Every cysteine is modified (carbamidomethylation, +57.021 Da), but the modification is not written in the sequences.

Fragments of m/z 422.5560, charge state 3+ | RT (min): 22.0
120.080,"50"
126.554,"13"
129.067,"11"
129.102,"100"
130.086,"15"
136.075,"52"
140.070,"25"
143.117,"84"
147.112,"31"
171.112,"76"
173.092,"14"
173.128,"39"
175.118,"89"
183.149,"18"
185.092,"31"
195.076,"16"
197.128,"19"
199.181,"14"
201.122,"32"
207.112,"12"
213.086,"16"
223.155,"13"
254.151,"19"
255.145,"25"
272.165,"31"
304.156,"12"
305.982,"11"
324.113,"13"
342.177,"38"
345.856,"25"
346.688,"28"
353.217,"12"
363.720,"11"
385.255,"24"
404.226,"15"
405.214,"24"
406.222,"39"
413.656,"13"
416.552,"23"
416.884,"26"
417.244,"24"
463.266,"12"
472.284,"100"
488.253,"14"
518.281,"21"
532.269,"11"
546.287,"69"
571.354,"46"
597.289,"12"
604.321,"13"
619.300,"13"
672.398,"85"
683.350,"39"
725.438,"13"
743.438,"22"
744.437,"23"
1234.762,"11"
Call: (pyro)-QTELKHELER (very strong, 99%)
Modifications: cyclisation to pyroglutamate on the N-terminus; Chemical formula: C54H88N16O19; Explained intensity: 27%; Protein: Protein NASP homolog 1 (nasp-1, Q17886); Precursor neutral mass: 1264.646 Da; Order taken from the database: Q1-T2, E3-L4
Fragment matches:
175.118,y1 +R
304.156,y2 +E
417.244,y3 +L
546.287,y4 +E
683.350,y5 +H
342.177,y5++
406.222,y6++ +K
213.086,b2 +(pyro)-QT
518.281,y8-H2O++
195.076,b2-H2O
324.113,b3-H2O
185.092,a2
416.552,prec-H2O+++
416.884,prec-NH3+++

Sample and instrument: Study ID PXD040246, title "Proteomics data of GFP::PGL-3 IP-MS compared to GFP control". The sample was taken from Caenorhabditis elegans. Proteins were proteolysed with trypsin. Peptides were fragmented with HCD and the spectra were recorded on Orbitrap Exploris 480.